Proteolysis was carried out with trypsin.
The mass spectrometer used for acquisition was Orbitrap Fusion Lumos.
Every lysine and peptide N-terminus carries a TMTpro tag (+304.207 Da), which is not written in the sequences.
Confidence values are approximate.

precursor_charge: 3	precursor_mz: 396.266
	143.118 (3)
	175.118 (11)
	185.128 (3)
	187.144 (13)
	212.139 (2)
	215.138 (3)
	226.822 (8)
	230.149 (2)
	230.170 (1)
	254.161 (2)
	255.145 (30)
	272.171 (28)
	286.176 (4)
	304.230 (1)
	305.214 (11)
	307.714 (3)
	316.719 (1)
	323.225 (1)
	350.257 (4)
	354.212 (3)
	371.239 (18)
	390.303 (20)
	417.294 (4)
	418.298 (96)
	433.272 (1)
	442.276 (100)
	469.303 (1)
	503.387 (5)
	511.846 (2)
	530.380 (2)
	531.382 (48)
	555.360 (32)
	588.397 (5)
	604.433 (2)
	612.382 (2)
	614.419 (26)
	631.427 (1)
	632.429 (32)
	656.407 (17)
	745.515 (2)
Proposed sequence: LITIAVPR (prob. 0.99)
Elemental formula: C49[13C]7H100N12[15N]2O13
Calculated monoisotopic mass: 1185.7770 Da
Explained intensity: 91%
Bonds covered: 7 of 7
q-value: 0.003
Observed mass: 1185.776 Da
Residues the ladder does not order: none
Assignments:
	143.118 (3) ?
	175.118 (11) y1
	185.128 (3) int(IA)
	187.144 (13) int(IT-CO)
	212.139 (2) ?
	215.138 (3) int(IT)
	226.822 (8) ?
	230.149 (2) ?
	230.170 (1) ?
	254.161 (2) y2-H2O
	255.145 (30) y2-NH3
	272.171 (28) y2
	286.176 (4) int(TIA)
	304.230 (1) ?
	305.214 (11) whole tag
	307.714 (3) ?
	316.719 (1) ?
	323.225 (1) ?
	350.257 (4) ?
	354.212 (3) y3-NH3
	371.239 (18) y3
	390.303 (20) a1
	417.294 (4) ?
	418.298 (96) b1
	433.272 (1) ?
	442.276 (100) y4
	469.303 (1) ?
	503.387 (5) a2
	511.846 (2) ?
	530.380 (2) ?
	531.382 (48) b2
	555.360 (32) y5
	588.397 (5) ?
	604.433 (2) a3
	612.382 (2) ?
	614.419 (26) b3-H2O
	631.427 (1) ?
	632.429 (32) b3
	656.407 (17) y6
	745.515 (2) b4